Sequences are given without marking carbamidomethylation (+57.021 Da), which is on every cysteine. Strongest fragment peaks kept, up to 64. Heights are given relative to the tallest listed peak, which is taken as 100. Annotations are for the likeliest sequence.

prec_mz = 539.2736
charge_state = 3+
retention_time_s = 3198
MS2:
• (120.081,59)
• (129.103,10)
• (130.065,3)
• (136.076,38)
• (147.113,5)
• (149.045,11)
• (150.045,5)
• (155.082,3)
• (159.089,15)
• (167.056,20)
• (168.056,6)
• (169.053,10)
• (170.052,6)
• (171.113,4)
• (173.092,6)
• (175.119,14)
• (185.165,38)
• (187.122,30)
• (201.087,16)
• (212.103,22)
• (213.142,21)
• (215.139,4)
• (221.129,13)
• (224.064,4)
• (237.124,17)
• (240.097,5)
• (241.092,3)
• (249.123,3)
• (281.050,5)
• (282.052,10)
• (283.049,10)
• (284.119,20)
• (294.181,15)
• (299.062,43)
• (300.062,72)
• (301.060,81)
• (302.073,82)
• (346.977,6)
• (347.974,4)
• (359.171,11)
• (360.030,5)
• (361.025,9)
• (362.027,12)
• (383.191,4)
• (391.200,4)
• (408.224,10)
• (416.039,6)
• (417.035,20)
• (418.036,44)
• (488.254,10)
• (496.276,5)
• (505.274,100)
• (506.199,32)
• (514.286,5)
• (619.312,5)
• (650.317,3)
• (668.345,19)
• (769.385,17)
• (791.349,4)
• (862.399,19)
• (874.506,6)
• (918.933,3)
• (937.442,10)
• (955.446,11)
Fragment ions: 147.11 [y1 +K], 294.18 [y2 +F], 408.22 [y3 +N], 505.27 [y4 +P], 668.35 [y5 +Y], 769.39 [y6 +T], 955.45 [y8 +GE], 514.29 [b5], 129.10 [y1-H2O], 391.20 [y3-NH3], 488.25 [y4-NH3], 937.44 [y8-H2O], 496.28 [b5-H2O], 185.17 [a2], 359.17 [PNF internal], 120.08 [imm F], 136.08 [imm Y]
Shortlist:
1) IVAETFGETYPNFK (confidence 99%)
Theoretical neutral mass: 1614.7930 Da
Intensity explained: 33%
Bonds covered: 8 of 13
Species: Brucella abortus
Neutral mass: 1614.799 Da

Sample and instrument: Organism(s): Brucella abortus. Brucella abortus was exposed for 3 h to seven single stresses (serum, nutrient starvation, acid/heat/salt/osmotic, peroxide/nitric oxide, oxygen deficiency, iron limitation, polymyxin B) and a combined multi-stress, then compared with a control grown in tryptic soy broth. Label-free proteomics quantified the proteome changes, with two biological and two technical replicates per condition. The sample: strain: 104-M; material: cells. Peptides were generated by digestion with trypsin. Acquisition was done on Q Exactive.